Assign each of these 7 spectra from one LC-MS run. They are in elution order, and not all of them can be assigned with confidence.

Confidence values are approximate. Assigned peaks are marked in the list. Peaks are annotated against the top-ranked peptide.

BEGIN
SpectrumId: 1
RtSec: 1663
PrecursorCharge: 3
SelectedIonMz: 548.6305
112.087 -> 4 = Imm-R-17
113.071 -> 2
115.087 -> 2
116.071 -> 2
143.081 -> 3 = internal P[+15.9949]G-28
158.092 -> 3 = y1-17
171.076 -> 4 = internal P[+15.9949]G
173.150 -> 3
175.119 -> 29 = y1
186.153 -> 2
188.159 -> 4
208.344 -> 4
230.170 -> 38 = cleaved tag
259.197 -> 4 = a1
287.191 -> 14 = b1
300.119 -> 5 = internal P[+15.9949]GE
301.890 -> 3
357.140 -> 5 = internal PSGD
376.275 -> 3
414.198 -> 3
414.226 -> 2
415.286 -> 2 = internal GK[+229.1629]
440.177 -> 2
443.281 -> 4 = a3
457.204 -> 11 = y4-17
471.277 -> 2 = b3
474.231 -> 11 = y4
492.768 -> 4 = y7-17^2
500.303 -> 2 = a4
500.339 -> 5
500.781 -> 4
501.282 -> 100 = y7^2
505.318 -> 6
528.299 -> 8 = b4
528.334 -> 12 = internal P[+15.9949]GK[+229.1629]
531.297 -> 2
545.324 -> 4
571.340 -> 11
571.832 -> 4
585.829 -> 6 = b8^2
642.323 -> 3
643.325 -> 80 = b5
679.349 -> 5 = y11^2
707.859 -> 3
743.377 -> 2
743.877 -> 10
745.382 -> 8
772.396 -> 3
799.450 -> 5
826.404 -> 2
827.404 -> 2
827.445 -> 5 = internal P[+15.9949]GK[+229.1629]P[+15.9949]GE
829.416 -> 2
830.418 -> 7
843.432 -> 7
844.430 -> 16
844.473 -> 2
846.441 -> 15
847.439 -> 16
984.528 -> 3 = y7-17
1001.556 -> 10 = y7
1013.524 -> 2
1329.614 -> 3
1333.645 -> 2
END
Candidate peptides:
1. [+229.1629]-GPSGDP[+15.9949]GK[+229.1629]P[+15.9949]GER (confidence 0.75)
Precursor neutral mass: 1642.870 Da

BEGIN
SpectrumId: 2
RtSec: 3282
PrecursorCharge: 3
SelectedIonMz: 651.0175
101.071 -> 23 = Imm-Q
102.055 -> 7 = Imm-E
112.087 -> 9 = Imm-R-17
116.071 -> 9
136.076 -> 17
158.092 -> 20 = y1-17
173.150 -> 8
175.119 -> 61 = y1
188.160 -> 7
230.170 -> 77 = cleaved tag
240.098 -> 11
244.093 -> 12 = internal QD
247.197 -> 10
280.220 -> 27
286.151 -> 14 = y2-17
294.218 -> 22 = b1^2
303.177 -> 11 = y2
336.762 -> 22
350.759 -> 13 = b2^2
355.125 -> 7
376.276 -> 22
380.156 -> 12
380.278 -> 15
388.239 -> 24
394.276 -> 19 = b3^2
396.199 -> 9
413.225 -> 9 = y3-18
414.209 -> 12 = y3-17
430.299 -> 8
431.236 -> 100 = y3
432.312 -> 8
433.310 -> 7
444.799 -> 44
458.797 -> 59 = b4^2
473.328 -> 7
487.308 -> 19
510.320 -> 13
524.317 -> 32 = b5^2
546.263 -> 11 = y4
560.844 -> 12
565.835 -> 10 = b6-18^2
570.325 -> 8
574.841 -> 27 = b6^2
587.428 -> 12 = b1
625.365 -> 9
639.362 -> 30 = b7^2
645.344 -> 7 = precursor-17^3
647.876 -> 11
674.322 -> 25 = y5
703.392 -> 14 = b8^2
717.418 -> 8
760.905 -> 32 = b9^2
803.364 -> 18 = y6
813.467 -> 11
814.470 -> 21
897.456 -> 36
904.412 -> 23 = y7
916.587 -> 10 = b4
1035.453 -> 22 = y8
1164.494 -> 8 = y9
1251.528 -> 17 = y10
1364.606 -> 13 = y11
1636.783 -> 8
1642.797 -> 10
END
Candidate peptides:
1. [+229.1629]-K[+229.1629]LSEMTEQDQQR (confidence 0.99)
Chemical formula: C75[13C]8H141N21[15N]2O28S | Source protein: Creatine kinase S-type, mitochondrial (Ckmt2, Q6P8J7) | Protein's organism: Mus musculus | Precursor neutral mass: 1950.031 Da

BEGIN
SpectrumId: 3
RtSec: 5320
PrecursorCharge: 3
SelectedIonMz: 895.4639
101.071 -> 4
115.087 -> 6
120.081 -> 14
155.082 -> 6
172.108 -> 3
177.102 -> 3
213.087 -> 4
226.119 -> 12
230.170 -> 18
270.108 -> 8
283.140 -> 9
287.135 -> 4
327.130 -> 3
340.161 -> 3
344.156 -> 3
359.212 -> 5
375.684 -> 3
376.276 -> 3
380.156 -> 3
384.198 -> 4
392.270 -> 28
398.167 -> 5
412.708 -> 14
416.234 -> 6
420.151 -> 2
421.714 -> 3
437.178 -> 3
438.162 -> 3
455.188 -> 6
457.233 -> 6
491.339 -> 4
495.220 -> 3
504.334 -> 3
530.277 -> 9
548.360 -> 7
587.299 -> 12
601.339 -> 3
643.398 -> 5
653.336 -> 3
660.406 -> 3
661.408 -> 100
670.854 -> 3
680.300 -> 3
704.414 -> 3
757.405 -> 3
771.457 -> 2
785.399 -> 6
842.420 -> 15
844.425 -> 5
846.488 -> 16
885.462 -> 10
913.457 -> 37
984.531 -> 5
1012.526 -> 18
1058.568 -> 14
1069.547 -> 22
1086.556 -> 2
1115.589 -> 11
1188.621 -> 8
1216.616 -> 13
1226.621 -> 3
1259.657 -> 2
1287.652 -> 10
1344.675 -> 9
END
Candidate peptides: unknown
Precursor neutral mass: 2683.370 Da

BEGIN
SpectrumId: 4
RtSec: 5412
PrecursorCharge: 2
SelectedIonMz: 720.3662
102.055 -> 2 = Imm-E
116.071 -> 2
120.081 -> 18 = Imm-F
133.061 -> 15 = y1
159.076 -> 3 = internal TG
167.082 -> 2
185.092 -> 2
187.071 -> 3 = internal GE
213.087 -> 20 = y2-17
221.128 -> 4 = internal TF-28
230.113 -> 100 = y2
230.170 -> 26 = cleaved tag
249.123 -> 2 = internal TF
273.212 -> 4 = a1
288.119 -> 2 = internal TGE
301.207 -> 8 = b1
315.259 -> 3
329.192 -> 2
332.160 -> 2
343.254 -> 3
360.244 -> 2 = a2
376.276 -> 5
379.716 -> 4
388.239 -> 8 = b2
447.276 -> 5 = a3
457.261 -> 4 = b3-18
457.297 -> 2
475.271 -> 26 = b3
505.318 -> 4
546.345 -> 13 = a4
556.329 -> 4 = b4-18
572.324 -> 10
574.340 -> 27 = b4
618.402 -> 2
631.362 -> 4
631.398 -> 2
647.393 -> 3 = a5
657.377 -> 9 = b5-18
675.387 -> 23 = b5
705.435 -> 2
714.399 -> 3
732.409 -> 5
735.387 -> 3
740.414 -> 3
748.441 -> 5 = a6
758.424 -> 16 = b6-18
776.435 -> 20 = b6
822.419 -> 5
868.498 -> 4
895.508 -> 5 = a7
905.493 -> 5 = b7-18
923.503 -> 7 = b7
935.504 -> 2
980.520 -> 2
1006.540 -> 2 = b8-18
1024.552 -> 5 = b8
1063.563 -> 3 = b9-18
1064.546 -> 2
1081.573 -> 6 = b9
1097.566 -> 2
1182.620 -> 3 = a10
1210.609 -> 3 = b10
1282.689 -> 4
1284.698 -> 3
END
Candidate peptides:
1. [+229.1629]-ASSVTTFTGEPN (confidence 0.99)
Chemical formula: C59[13C]4H99N14[15N]O23 | Source protein: Cysteine-rich protein 2 (Crip2, Q9DCT8) | Protein's organism: Mus musculus | Precursor neutral mass: 1438.718 Da

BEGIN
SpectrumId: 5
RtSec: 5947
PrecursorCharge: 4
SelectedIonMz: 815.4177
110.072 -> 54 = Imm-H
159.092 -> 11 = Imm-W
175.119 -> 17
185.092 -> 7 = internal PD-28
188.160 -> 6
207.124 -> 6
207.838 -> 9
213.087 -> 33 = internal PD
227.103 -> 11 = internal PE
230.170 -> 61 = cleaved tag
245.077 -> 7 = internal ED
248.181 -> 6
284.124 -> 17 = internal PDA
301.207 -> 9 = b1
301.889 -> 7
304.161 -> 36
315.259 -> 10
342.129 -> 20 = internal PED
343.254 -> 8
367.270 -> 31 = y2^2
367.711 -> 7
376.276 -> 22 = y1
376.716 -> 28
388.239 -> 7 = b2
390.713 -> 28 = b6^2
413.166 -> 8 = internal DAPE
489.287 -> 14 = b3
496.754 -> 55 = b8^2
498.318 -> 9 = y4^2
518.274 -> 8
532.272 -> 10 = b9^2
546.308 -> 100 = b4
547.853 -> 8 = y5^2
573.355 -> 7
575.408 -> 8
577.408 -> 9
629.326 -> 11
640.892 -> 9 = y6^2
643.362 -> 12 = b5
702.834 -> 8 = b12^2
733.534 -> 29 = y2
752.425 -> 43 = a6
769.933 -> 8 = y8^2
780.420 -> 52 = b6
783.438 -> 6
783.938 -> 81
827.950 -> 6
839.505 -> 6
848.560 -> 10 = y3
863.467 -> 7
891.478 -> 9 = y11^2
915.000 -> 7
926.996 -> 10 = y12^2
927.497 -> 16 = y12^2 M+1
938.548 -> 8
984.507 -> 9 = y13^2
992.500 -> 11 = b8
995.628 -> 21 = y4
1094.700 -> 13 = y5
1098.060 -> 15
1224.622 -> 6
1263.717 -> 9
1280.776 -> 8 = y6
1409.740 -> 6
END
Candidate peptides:
1. [+229.1629]-ASTGPHPDAPEDAGADEEWVFDK[+229.1629]K[+229.1629] selected as M+2 (confidence 0.99)
Chemical formula: C136[13C]12H221N32[15N]3O47 | Source protein: Myosin-binding protein C, cardiac-type (Mybpc3, Q3UIK0) | Protein's organism: Mus musculus | Precursor neutral mass: 3257.642 Da (M+2 peak)

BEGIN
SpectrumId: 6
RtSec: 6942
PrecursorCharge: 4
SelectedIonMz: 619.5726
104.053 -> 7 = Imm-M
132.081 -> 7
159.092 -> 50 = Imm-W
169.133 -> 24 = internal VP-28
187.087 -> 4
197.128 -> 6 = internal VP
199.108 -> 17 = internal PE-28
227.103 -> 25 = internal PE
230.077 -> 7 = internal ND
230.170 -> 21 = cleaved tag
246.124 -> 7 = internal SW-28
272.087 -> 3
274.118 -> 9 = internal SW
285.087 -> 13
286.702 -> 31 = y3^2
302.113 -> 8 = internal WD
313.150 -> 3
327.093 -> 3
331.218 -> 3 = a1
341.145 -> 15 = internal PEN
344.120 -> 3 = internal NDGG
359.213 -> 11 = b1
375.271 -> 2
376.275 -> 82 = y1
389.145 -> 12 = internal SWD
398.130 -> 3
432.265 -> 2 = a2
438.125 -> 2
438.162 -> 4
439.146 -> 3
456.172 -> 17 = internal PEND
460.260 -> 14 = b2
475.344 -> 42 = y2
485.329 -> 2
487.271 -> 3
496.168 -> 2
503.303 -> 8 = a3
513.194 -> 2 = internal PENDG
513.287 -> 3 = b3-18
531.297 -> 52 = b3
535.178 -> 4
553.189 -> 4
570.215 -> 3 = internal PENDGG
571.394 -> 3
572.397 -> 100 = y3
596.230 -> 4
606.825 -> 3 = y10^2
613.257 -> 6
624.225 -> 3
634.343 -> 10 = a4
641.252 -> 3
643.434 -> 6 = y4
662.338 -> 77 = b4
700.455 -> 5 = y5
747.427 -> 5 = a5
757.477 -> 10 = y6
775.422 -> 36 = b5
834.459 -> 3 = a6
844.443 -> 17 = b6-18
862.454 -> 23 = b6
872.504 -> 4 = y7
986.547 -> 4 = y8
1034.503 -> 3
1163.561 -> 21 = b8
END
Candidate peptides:
1. [+229.1629]-ETAMLSWDVPENDGGAPVK[+229.1629] selected as M+1 (confidence 0.99)
Chemical formula: C103[13C]8H174N24[15N]2O35S | Source protein: Titin (Ttn, A2ASS6) | Protein's organism: Mus musculus | Precursor neutral mass: 2474.261 Da (M+1 peak)

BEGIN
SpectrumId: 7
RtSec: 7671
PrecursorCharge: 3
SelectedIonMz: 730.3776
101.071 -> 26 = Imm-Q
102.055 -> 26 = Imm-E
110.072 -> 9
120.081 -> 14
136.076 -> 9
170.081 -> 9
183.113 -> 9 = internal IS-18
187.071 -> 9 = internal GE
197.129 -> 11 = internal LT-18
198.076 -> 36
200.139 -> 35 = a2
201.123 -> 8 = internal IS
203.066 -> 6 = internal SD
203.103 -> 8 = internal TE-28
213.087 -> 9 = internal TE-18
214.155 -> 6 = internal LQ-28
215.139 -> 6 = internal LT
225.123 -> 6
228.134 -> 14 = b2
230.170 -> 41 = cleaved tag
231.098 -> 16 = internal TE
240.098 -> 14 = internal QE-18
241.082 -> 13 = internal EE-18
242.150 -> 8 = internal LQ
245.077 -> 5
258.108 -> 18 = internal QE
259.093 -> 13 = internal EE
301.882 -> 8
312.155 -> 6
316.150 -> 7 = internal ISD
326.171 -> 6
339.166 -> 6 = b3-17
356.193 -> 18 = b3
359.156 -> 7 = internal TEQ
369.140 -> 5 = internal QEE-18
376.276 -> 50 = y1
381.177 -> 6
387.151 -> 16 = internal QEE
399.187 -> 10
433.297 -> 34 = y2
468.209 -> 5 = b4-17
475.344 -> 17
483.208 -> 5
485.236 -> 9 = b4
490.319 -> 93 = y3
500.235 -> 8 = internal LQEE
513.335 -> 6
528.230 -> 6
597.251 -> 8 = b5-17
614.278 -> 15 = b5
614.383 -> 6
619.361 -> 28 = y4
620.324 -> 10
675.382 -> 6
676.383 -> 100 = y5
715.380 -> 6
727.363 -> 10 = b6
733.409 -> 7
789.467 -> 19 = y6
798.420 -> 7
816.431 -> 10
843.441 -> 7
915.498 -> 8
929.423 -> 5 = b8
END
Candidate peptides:
1. NLQEEISDLTEQLGEGGK[+229.1629] (confidence 0.99)
Chemical formula: C89[13C]4H154N23[15N]O36 | Source protein: Myosin-6 (Myh6, Q02566) | Protein's organism: Mus musculus | Precursor neutral mass: 2188.111 Da

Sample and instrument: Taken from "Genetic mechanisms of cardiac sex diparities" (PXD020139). The sample originates from Mus musculus. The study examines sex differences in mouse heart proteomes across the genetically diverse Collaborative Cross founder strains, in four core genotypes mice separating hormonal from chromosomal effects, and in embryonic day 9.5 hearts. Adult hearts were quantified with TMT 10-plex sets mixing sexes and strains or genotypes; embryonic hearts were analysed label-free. Sample details: material: heart; mixed conditions: sexes and strains or genotypes in one TMT set; fraction: 3. Proteolysis: trypsin. The instrument was Q Exactive HF, and the fragmentation method was HCD.